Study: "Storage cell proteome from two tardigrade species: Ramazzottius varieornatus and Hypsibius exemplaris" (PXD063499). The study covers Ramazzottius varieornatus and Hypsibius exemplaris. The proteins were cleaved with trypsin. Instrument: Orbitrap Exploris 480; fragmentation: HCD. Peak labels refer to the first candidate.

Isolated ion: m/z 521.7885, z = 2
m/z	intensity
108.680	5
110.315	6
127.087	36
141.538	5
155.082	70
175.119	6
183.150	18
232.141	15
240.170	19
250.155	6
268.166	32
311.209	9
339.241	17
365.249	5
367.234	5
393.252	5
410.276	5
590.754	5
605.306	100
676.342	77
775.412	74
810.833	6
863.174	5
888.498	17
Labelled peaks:
mz,ion
127.087,a2
155.082,b2
175.119,y1
232.141,y2
240.170,a3
250.155,b3-H2O
268.166,b3
339.241,a4
367.234,b4
605.306,y5
676.342,y6
775.412,y7
888.498,y8
Interpretation: GPIVAPFEGR - 99%
Modified residues: none; Molecular formula: C48H75N13O13; Mass error: +1.6 ppm; Bond coverage: 6 of 9; Measured neutral mass: 1041.562 Da